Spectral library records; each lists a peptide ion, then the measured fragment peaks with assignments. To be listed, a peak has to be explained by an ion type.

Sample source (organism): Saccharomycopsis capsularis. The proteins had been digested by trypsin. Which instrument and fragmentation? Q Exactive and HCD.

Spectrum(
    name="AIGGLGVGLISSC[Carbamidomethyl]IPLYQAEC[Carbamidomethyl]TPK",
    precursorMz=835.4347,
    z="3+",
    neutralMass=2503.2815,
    peak_mz=[129.102, 130.086, 133.043, 136.075, 147.112, 157.133, 183.113, 183.149, 185.128, 199.180, 201.123, 211.144, 226.154, 227.176, 228.134, 242.150, 244.165, 292.129, 296.197, 299.173, 314.207, 345.212, 374.208, 384.261, 408.187, 412.252, 502.264, 505.240, 540.348, 550.332, 568.342, 603.793, 607.352, 616.273, 634.288, 705.320, 720.443, 738.444, 816.351, 833.373, 833.522, 851.527, 996.438, 1109.509, 1206.576],
    abundance=[174, 87, 437, 696, 183, 445, 90, 1000, 158, 275, 149, 708, 146, 191, 179, 92, 600, 170, 256, 192, 156, 174, 197, 99, 89, 84, 196, 146, 95, 112, 164, 502, 96, 95, 197, 443, 264, 278, 178, 306, 156, 236, 551, 172, 826],
    label=["y1-H2O", "y1-NH3", "immonium C(cam)", "immonium Y", "y1", "a2", "internal-IS-H2O", "internal-IP-CO", "b2", "internal-LI-CO", "internal-IS", "internal-IP", "y2-H2O", "internal-LI", "internal-IGG", "b3", "y2", "internal-YQ", "internal-LIS-H2O", "b4", "internal-LIS", "y3", "internal-PLY", "a5", "y7-H2O++", "b5", "internal-PLYQ", "y4", "a7", "b7-H2O", "b7", "y10++", "b8-H2O", "y5-H2O", "y5", "y6", "b9-H2O", "b9", "y7-NH3", "y7", "b10-H2O", "b10", "y8", "y9", "y10"]
)
Certainty: 99%

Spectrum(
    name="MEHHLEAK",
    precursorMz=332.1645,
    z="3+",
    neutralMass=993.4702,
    peak_mz=[101.108, 102.055, 104.053, 110.071, 129.102, 130.086, 147.112, 200.138, 201.122, 215.138, 218.149, 223.154, 233.095, 239.113, 243.132, 247.130, 249.097, 251.149, 267.107, 275.124, 299.169, 329.179, 347.191, 362.181, 367.698, 380.190, 386.155, 398.146, 404.163, 423.214, 451.229, 460.277, 517.248, 597.332],
    abundance=[35, 80, 610, 1000, 704, 428, 494, 112, 34, 60, 501, 131, 75, 41, 67, 29, 217, 225, 176, 150, 74, 172, 62, 116, 147, 97, 186, 40, 67, 78, 72, 129, 87, 177],
    label=["immonium K", "immonium E", "immonium M", "immonium H", "y1-H2O", "y1-NH3", "y1", "y2-H2O", "y2-NH3", "internal-LE-CO", "y2", "internal-HL-CO", "a2", "internal-EH-CO", "internal-LE", "internal-HH-CO", "internal-EH-H2O", "internal-HL", "internal-EH", "internal-HH", "y5++", "y3-H2O", "y3", "internal-HLE-H2O", "y6++", "internal-HLE", "internal-EHH-H2O", "b3", "internal-EHH", "y7-H2O++", "internal-HLEA", "y4", "internal-EHHL", "y5"]
)
Certainty: 99%